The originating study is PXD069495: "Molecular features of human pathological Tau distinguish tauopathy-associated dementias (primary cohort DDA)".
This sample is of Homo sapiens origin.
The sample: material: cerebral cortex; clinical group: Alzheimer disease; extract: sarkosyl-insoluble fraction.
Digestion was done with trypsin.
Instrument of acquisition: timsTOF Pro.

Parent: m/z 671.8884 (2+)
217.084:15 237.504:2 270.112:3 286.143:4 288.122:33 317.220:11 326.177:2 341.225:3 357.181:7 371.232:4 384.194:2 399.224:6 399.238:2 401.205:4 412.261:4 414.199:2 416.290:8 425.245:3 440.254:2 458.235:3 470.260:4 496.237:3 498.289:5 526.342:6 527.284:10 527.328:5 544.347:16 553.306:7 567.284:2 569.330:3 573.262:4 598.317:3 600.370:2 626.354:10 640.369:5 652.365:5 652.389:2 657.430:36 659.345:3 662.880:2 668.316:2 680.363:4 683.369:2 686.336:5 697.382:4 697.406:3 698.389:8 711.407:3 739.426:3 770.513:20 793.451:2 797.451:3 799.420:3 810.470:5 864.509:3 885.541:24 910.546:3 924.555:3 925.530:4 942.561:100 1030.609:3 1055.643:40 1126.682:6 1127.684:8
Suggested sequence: SEALGDILQVAVK
Confidence in the match: firm, 99%
Formula: C59H103N15O20 | Monoisotopic mass: 1341.7504 Da | Precursor error: +8.8 ppm | Share of listed intensity explained: 69% | Bonds covered: 9 of 12 | Organism: Homo sapiens | Neutral mass: 1341.762 Da
Assignments:
  942.561 y9
  1055.643 y10
  657.430 y6
  288.122 b3
  885.541 y8
  770.513 y7
  544.347 y5
  217.084 b2
  317.220 y3
  416.290 y4
  1126.682 y11
  399.224 internal LGDI
  527.328 y5-17
  686.336 b7
  286.143 internal LGD
  470.260 internal DILQ
  401.205 b4
  925.530 y9-17
  924.555 y9-18
  799.420 b8
  270.112 b3-18
  662.880 p-18^2
  668.316 b7-18